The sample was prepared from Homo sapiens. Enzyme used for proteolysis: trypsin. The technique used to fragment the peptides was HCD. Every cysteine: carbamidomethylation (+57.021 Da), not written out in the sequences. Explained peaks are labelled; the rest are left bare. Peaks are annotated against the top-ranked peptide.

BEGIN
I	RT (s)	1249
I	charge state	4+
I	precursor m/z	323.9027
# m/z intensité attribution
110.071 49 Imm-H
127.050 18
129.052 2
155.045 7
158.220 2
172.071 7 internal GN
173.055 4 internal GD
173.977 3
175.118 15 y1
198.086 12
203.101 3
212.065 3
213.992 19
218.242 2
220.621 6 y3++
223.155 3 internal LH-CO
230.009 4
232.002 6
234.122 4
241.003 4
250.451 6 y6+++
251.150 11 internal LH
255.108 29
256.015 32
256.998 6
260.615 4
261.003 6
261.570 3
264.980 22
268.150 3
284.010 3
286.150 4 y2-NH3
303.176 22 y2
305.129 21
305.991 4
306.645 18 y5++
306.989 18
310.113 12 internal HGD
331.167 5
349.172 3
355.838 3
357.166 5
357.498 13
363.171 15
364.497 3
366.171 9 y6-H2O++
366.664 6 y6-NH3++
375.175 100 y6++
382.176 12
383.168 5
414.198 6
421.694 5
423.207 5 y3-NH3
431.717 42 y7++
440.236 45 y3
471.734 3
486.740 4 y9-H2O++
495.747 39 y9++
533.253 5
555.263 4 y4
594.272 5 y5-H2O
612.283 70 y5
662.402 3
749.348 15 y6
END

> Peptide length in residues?
12 residues.

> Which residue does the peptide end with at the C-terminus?
Residue: arginine (R).

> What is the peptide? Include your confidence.
1) MGNGALHGDHQR (almost certain)

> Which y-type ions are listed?
y1, y2, y3, y4, y5, y6, y7 and y9.

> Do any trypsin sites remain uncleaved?
None were missed.